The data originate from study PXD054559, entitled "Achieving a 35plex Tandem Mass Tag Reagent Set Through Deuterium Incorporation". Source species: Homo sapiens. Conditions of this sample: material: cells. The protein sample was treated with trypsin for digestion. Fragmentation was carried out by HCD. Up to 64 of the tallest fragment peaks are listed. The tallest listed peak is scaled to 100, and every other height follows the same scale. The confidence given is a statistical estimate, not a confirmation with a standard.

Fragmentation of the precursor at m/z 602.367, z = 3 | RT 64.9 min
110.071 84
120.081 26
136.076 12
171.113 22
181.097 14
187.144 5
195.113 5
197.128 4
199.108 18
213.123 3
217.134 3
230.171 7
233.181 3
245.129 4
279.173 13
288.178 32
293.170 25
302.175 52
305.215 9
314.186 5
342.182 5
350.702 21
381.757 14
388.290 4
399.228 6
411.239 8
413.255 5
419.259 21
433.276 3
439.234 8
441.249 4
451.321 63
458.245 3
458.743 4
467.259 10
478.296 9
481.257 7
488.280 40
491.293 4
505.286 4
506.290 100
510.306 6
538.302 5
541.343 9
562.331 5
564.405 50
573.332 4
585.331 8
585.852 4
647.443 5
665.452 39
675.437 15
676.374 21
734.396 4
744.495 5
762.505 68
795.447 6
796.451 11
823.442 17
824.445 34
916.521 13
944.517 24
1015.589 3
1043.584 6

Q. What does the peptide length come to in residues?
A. 11 residues long.

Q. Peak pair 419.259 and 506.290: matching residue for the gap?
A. That is a gap of 87.031, so it matches serine (S) (residue mass 87.032).

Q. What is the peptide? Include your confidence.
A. (+304.21)-NSPPPFVPTLK(+304.21) (0.99)

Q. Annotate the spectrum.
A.
120.081,immonium F
171.113,int(PT-CO)
181.097,int(PT-H2O)
195.113,int(PP)
197.128,int(VP)
199.108,int(PT)
217.134,int(PF-CO)
245.129,int(PF)
305.215,whole tag
342.182,int(PPF)
381.757,y4++
419.259,b1+
439.234,int(PPPF)
441.249,int(PPFV)
451.321,y1+
478.296,a2+
488.280,b2-H2O+
506.290,b2+
538.302,int(PPPFV)
564.405,y2+
585.331,b3-H2O+
647.443,y3-H2O+
665.452,y3+
744.495,y4-H2O+
762.505,y4+
916.521,a6+
944.517,b6+
1015.589,a7+
1043.584,b7+

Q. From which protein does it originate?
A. Citron Rho-interacting kinase (CIT, O14578), residues 370 to 380.

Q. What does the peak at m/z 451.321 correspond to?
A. It is y1+ at m/z 451.321: the last residue (K), charge 1+.